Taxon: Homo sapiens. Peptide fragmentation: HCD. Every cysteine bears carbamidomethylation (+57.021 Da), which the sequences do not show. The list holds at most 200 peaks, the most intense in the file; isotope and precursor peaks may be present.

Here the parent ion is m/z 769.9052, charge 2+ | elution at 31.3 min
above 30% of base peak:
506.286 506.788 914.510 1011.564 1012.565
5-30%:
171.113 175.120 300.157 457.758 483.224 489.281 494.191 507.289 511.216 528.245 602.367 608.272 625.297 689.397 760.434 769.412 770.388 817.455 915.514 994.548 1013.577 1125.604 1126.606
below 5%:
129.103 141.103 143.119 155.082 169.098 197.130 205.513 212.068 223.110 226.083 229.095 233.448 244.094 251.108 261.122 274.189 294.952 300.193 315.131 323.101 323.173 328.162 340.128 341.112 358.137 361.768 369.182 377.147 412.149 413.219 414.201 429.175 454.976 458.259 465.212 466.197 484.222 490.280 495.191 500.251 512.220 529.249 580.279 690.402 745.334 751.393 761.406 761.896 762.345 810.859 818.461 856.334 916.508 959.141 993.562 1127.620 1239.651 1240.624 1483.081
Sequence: VAENNPPGASISQVR
Reliability: confident
Formula: C64H107N21O23; Matched intensity: 81%; Bond coverage: 12 of 14; From protein: Protocadherin gamma-B4 (PCDHGB4, Q9UN71); Residues: 459-473; Stretches of unproven order: V1-A2, S12-Q13
Peaks accounted for:
y1	175.120
y2	274.189
y4	489.281
y5	602.367
y6	689.397
y7	760.434
y8	817.455
y9	914.510
y9++	457.758
y10	1011.564
y10++	506.286
y11	1125.604
y12	1239.651
b2	171.113
b3	300.157
b4	414.201
b5	528.245
b6	625.297
y10-H2O	993.562
b5-NH3	511.216
b6-NH3	608.272
b8-NH3	762.345
a2	143.119
a5	500.251
PG internal	155.082
EN-H2O internal	226.083
NN internal	229.095
EN internal	244.094
AEN internal	315.131
PPGA internal	323.173
ENN-H2O internal	340.128
ENN internal	358.137
AENN internal	429.175
y9++ isotope	458.259
y4 isotope	490.280
y10++ isotope	506.788
y10++ 2nd isotope	507.289
b5-NH3 isotope	512.220
b5 isotope	529.249
y6 isotope	690.402
y8 isotope	818.461
y9 isotope	915.514
y10 isotope	1012.565
y10 2nd isotope	1013.577
y11 isotope	1126.606